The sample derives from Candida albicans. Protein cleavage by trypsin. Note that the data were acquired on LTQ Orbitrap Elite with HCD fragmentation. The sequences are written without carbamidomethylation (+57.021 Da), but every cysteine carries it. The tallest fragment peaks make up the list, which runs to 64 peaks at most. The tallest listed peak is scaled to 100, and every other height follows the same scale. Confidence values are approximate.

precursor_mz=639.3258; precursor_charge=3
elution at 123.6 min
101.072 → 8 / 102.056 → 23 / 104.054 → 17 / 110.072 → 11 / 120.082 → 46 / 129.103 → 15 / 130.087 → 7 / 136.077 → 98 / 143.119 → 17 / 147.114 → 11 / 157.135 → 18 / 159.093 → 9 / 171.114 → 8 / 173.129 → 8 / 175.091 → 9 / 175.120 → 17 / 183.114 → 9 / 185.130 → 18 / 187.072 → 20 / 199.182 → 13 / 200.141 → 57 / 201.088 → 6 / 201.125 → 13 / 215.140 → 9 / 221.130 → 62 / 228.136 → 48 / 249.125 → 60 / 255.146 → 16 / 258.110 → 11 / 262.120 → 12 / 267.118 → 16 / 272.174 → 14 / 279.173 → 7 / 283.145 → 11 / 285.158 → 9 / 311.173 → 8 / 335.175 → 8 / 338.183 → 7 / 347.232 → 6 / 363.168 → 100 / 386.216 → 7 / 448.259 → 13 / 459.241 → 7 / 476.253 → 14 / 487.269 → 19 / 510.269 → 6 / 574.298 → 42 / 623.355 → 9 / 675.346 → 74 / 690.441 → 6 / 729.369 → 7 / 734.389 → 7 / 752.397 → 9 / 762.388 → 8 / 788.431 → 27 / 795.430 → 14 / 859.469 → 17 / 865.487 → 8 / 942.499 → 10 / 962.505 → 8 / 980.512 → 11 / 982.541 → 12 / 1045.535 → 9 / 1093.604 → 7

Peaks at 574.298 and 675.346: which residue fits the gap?
Observed difference: 101.048. Matching residue: threonine (T). Residue mass: 101.048.

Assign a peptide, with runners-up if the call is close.
MANGLIEAAGEALTSTNPR (confidence 99%)

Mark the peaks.
102.06 = Imm-E | 104.05 = Imm-M | 175.09 = a2 | 175.12 = y1 | 255.15 = y2-NH3 | 258.11 = internal AGE | 272.17 = y2 | 285.16 = internal NGL | 386.22 = y3 | 487.27 = y4 | 574.30 = y5 | 675.35 = y6 | 729.37 = b7 | 788.43 = y7 | 859.47 = y8 | 1045.54 = y10

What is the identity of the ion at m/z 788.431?
What appears at m/z 788.431 is y7, namely the last 7 residues (LTSTNPR), charge 1+.

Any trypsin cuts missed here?
There are none.